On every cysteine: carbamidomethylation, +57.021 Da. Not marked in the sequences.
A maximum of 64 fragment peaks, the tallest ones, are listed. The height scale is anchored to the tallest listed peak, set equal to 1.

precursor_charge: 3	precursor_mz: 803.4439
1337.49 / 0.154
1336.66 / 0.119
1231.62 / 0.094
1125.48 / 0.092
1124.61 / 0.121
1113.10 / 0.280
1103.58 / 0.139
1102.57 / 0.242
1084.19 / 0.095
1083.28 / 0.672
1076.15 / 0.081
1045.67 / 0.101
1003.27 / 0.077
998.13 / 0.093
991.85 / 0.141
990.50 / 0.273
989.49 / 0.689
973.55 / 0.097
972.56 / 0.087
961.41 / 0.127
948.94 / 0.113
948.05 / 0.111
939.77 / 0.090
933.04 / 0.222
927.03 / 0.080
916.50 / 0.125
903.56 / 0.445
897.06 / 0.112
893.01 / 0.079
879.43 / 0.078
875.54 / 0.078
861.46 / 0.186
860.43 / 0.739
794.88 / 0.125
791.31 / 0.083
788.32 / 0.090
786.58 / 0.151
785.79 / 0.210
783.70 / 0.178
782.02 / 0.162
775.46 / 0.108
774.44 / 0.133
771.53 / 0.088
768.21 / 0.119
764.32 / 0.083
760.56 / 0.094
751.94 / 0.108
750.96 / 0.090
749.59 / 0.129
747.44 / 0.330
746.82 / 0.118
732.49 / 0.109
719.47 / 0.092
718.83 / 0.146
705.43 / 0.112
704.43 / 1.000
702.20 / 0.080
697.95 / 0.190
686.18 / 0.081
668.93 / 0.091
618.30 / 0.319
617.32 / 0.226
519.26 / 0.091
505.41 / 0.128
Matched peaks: [(617.32, "y5+"), (732.49, "y6+"), (783.70, "y13++"), (860.43, "y7+"), (861.46, "y7+ 13C"), (948.05, "y16++"), (973.55, "y8+"), (1083.28, "b19++")]
Peptide: AIESITLDREVAHLKDELMPK (confidence 0.99)
Modifications: none; Molecular formula: C105H178N28O34S; Calculated mass: 2407.2781 Da; Matched intensity: 21%; Bonds covered: 7 of 20; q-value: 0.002; Neutral mass: 2407.310 Da; Order taken from the database: A1-I5, T6-D8, R9-H13, E17-M19, P20-K21

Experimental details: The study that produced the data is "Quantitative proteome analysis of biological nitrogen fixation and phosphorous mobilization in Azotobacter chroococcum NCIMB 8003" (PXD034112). Recorded for this sample: organism: Azotobacter chroococcum; strain: NCIMB 8003; material: cells. The enzyme used for digestion was trypsin. Fragmentation was carried out by CID, with Orbitrap Fusion as the instrument. Low-resolution MS/MS; allow 0.5 m/z on fragment masses.